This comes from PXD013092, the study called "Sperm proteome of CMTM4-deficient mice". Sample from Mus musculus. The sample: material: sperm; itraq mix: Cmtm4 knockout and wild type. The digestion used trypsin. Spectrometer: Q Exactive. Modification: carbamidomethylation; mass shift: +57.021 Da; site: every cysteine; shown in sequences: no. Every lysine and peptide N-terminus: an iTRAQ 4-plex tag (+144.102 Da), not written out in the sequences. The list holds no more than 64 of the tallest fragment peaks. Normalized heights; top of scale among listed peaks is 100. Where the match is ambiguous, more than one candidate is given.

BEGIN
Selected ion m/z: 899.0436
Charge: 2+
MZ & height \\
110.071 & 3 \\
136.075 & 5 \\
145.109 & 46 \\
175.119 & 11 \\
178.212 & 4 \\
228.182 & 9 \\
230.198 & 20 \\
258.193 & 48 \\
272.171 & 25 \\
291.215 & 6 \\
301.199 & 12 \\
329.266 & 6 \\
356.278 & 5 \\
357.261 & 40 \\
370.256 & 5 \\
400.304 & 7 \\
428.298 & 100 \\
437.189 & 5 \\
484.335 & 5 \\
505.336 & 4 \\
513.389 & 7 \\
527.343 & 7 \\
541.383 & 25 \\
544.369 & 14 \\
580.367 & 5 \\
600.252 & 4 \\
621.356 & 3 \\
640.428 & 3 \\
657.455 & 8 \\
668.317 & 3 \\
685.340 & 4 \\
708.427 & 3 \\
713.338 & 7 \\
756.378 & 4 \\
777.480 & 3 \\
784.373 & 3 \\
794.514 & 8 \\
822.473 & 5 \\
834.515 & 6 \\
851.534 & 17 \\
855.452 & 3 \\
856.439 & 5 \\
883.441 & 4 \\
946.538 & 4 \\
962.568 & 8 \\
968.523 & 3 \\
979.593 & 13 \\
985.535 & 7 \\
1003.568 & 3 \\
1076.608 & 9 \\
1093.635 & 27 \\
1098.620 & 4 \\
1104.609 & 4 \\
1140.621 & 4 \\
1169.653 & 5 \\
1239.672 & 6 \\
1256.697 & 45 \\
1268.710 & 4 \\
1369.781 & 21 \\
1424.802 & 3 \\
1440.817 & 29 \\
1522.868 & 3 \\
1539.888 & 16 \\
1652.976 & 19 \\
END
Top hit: LVALYNQGHIKPR
Probability: 0.99
Modifications: only the fixed ones | Precursor mass error: +3.4 ppm | Matched intensity: 80% | Backbone bonds with an ion: 12 of 12 | Source protein: Synaptic vesicle membrane protein VAT-1 homolog (Vat1, Q62465) | Neutral mass: 1796.073 Da | Order not shown by the fragments: none
Ion assignments: 110.071 [imm H] | 136.075 [imm Y] | 145.109 [cleaved tag] | 175.119 [y1] | 230.198 [a1] | 258.193 [b1] | 272.171 [y2] | 329.266 [a2] | 357.261 [b2] | 370.256 [KP internal] | 400.304 [a3] | 428.298 [b3] | 437.189 [NQGH internal] | 513.389 [a4] | 527.343 [y3-NH3] | 541.383 [b4] | 544.369 [y3] | 580.367 [GHIK internal] | 640.428 [y4-NH3] | 657.455 [y4] | 777.480 [y5-NH3] | 794.514 [y5] | 851.534 [y6] | 946.538 [b7] | 962.568 [y7-NH3] | 979.593 [y7] | 1003.568 [b8] | 1076.608 [y8-NH3] | 1093.635 [y8] | 1140.621 [b9] | 1239.672 [y9-NH3] | 1256.697 [y9] | 1369.781 [y10] | 1440.817 [y11] | 1522.868 [y12-NH3] | 1539.888 [y12]